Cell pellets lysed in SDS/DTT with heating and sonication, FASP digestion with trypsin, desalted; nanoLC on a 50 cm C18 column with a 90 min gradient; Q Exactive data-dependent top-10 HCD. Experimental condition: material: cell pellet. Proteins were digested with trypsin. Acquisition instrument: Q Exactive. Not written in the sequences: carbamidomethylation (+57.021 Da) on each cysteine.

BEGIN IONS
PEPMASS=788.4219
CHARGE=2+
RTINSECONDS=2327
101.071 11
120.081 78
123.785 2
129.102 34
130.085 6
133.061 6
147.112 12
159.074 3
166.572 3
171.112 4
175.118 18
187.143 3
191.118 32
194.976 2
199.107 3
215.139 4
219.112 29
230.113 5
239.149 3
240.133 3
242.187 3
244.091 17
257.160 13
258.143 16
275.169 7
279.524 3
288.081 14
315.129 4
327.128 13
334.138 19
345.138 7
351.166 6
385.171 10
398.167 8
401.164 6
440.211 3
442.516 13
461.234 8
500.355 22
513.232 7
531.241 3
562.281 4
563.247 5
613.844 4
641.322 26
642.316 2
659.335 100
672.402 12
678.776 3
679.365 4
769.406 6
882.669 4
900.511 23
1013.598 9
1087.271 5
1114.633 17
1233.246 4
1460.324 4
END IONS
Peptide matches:
1. FADQTLLKPTGEQK 0.99
Modifications: none
Error: -0.7 ppm
Explained intensity: 77%
Backbone bonds with an ion: 10 of 13
Protein: Glutamate--tRNA ligase (gltX, A0AA87NMK8)
Location: 363-376
Residues whose order the peaks leave open: F1-A2, L7-K8, G11-E12
Marked peaks: imm(Q) at 101.07 | imm(F) at 120.08 | y1-H2O at 129.10 | y1-NH3 at 130.09 | y1 at 147.11 | int(TG) at 159.07 | int(PT-CO) at 171.11 | int(TL-CO) at 187.14 | a2 at 191.12 | int(PT) at 199.11 | int(TL) at 215.14 | b2 at 219.11 | int(QT) at 230.11 | int(LK) at 242.19 | int(DQ) at 244.09 | y2-H2O at 257.16 | y2-NH3 at 258.14 | y2 at 275.17 | int(ADQ) at 315.13 | int(DQT-H2O) at 327.13 | b3 at 334.14 | int(DQT) at 345.14 | int(PTGE) at 385.17 | y4 at 461.23 | int(PTGEQ) at 513.23 | y5 at 562.28 | b5 at 563.25 | y6-H2O at 641.32 | y6 at 659.34 | y12++ at 679.37 | y8 at 900.51 | y9 at 1013.60 | y10 at 1114.63